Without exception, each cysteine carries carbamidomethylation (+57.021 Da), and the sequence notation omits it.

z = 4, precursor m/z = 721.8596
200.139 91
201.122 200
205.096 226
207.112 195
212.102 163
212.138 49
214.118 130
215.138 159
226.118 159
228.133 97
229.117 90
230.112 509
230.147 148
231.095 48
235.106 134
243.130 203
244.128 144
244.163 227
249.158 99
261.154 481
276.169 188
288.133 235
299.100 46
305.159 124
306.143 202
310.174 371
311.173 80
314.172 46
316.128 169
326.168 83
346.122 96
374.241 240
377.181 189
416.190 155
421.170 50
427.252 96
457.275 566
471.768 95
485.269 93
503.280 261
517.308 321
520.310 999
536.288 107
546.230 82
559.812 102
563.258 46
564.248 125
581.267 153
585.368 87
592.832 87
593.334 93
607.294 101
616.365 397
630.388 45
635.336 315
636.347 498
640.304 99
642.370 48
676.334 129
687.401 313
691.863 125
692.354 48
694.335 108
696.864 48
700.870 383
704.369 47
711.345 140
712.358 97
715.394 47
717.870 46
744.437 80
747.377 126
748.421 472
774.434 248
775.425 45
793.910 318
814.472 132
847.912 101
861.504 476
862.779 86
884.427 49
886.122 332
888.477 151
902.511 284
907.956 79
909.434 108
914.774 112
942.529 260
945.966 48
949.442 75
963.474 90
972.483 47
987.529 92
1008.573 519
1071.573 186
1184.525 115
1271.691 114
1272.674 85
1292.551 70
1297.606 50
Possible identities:
* AAAYEQLKEFDKVVEDCNSALELNK - probable
Mods: only the fixed ones | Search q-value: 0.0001 | Protein: Uncharacterized protein (TRIADDRAFT_24576, B3RTK8) | Protein positions: 127-151 | Neutral mass: 2883.409 Da | Order not shown by the fragments: E5-C17, N24-K25
Assigned peaks: b3+ = 214.118, y2-NH3+ = 244.128, y2+ = 261.154, y3+ = 374.241, b4+ = 377.181, y4-H2O+ = 485.269, y4+ = 503.280, y5+ = 616.365, y6+ = 687.401, y7+ = 774.434, y8+ = 888.477, y23+++ = 914.774
Likely co-fragmented peptide: FKYSNAQTEDLWESLEGATQKPVNK (4+, m/z 721.61): b2+ = 276.169, y4+ = 457.275, y5+ = 585.368, b5+ = 640.304, b6+ = 711.345, y7+ = 814.472, y9+ = 942.529, y10+ = 1071.573, b10+ = 1184.525, y12+ = 1271.691, b11+ = 1297.606

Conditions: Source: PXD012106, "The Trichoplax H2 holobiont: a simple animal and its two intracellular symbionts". Sample organism: Trichoplax sp. H2. Recorded for this sample: material: whole animals. The proteins had been digested by trypsin. Note that the data were acquired on Q Exactive with HCD fragmentation.